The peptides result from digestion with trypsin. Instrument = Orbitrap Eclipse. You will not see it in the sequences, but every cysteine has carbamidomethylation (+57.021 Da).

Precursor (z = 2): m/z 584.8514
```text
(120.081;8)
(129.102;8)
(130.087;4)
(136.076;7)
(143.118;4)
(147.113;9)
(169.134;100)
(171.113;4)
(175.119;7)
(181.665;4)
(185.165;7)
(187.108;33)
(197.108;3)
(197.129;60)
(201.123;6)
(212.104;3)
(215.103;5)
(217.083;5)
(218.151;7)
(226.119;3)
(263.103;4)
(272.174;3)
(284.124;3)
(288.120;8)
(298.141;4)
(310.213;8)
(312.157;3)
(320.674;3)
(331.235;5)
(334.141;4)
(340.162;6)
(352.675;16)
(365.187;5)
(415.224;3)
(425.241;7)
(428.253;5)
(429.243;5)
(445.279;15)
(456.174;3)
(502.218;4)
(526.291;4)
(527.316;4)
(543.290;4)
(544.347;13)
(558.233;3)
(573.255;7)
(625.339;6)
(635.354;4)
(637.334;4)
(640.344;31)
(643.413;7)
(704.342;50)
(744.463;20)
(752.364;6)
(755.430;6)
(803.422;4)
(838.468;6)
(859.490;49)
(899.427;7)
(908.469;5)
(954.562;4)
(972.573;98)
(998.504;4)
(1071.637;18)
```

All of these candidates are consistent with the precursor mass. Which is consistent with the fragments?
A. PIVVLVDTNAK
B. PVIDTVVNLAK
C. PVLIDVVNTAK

B.

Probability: 99%
What each peak is:
ion	m/z
y(1)	147.113
y(2)	218.151
y(3)	331.235
y(4)	445.279
y(5)	544.347
y(6)	643.413
y(7)	744.463
y(8)	859.490
y(9)	972.573
y(10)	1071.637
b(2)	197.129
b(3)	310.213
b(4)	425.241
b(5)	526.291
b(8)	838.468
y(1)-H2O	129.102
y(1)-NH3	130.087
y(2)-NH3	201.123
y(4)-NH3	428.253
y(5)-NH3	527.316
y(9)-H2O	954.562
a(2)	169.134
int(DT)	217.083